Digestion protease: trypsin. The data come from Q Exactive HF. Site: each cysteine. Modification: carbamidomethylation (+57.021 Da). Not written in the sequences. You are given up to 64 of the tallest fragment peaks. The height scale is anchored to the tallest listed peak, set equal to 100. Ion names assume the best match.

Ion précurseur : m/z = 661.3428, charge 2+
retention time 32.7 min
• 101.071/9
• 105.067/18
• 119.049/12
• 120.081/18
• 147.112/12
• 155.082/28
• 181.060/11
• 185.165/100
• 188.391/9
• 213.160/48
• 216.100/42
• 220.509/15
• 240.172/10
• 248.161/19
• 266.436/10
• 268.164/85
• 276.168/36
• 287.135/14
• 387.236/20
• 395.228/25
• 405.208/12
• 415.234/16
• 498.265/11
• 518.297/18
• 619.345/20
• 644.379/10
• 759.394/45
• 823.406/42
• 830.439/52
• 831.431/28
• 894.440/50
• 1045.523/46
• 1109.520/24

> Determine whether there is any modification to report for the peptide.
Yep: oxidation on M7.

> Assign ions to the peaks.
y2 +TR = 276.17, y3 +E = 405.21, y4 +L = 518.30, y5 +T = 619.35, y7 +GM(ox) = 823.41, y8 +A = 894.44, y10 +SQ = 1109.52, b2 +VL = 213.16, y8-CH4SO = 830.44, a2 = 185.17, int. SQA = 287.14, immonium Q = 101.07

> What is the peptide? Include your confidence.
VLSQAGM(ox)TLETR (prob. 99%)

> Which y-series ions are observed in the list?
y2, y3, y4, y5, y7, y8 and y10.

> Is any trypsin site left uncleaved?
Missed cleavages: none.

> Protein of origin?
Foldase protein PrsA (prsA, Q97R51), residues 97 to 108.

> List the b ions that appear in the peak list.
b2.